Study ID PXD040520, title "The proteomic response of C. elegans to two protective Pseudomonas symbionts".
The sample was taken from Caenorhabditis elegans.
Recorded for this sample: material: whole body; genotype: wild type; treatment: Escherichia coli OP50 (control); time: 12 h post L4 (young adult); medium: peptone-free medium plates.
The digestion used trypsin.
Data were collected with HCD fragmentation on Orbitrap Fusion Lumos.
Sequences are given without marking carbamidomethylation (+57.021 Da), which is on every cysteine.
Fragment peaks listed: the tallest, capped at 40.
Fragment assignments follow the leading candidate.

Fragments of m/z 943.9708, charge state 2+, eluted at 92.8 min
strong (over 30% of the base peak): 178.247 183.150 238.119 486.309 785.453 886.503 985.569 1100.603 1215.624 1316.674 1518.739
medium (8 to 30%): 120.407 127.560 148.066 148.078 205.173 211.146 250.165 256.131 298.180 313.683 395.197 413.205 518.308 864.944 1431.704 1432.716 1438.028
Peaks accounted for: 486.309: y4+, 785.453: y7+, 886.503: y8+, 985.569: y9+, 1100.603: y10+, 1215.624: y11+, 1316.674: y12+, 1431.704: y13+, 1518.739: y14+, 864.944: y16++, 256.131: b3+, 238.119: b3-H2O+, 183.150: PI-CO internal, 211.146: PI internal, 298.180: PIS internal, 413.205: PISD internal, 1432.716: y13+ iso1
Possible peptides:
  GTPISDTN[Deamidated]DVTPTTPITR - 0.99
PTMs: deamidation on N8
Monoisotopic mass: 1885.9269 Da
Mass error: +0.1 ppm
Explained intensity: 81%
Protein match: Inosine-5'-monophosphate dehydrogenase (T22D1.3, Q9GZH3)
Location: 178-195
Organism: Caenorhabditis elegans
Neutral mass: 1885.927 Da
Stretches of unproven order: G1-T2, P12-T14, P15-R18